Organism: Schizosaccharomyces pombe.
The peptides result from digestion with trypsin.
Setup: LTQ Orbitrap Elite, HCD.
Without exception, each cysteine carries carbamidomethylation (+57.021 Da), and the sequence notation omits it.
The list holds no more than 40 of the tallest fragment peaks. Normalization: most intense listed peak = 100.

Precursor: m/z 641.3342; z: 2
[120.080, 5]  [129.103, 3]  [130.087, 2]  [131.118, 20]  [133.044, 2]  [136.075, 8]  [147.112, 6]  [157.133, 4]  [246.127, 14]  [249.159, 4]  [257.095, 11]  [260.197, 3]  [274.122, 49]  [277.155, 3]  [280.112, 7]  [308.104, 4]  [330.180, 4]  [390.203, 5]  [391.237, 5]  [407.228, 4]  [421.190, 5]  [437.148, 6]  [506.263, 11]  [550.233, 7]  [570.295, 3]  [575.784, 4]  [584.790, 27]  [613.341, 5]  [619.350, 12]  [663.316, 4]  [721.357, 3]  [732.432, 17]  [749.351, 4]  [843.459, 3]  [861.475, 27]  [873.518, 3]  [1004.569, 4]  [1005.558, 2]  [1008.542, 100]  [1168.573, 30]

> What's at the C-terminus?
It is lysine (K).

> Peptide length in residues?
10 amino acid residues.

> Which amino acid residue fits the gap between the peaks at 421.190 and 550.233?
For a gap of 129.043, the match is glutamate (E), with residue mass 129.043.

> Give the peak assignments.
147.112 [y1]; 260.197 [y2]; 391.237 [y3]; 506.263 [y4]; 619.350 [y5]; 732.432 [y6]; 861.475 [y7]; 1008.542 [y8]; 1168.573 [y9]; 584.790 [y9++]; 274.122 [b2]; 421.190 [b3]; 550.233 [b4]; 663.316 [b5]; 129.103 [y1-H2O]; 130.087 [y1-NH3]; 843.459 [y7-H2O]; 575.784 [y9-H2O++]; 246.127 [a2]; 280.112 [int CF-CO]; 308.104 [int CF]; 390.203 [int FEL]; 437.148 [int CFE]; 120.080 [Imm-F]; 133.044 [Imm-C(cam)]

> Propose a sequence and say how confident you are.
ICFELIDMLK
Estimated confidence: confident, 99%
Other candidates: none in contention

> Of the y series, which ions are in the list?
y1, y2, y3, y4, y5, y6, y7, y8 and y9.

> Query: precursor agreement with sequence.
Computed m/z 641.3327, giving +2.3 ppm error.